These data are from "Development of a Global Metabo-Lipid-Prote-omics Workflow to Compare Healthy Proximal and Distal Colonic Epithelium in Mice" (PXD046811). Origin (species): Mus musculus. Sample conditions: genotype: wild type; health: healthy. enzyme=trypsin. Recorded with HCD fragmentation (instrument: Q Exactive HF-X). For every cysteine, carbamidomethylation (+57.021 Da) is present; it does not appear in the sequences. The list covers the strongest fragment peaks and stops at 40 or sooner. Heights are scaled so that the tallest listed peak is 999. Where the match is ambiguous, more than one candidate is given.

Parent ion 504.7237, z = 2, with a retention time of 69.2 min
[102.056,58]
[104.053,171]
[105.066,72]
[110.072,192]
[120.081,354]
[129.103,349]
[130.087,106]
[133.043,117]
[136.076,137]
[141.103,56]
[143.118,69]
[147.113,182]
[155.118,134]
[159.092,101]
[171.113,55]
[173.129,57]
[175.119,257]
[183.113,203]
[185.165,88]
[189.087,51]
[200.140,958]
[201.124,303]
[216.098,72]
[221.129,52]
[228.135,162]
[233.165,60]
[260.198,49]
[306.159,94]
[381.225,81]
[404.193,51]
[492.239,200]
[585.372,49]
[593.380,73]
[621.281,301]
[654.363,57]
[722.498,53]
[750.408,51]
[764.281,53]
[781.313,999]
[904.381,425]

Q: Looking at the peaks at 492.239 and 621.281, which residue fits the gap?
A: The spacing comes out at 129.042. That corresponds to glutamate (E), residue mass 129.043.

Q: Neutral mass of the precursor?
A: That works out to 1007.433 Da: (m/z − 1.00728) × 2.

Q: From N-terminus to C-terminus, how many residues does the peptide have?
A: Length: 7 residues.

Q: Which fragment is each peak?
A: {"175.12": "y1", "306.16": "y2", "492.24": "y3", "621.28": "y4", "781.31": "y5", "228.14": "b2", "764.28": "y5-NH3", "200.14": "a2", "102.06": "imm(E)", "104.05": "imm(M)", "133.04": "imm(C(cam))", "159.09": "imm(W)"}

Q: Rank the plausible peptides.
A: NLCEWMR 0.99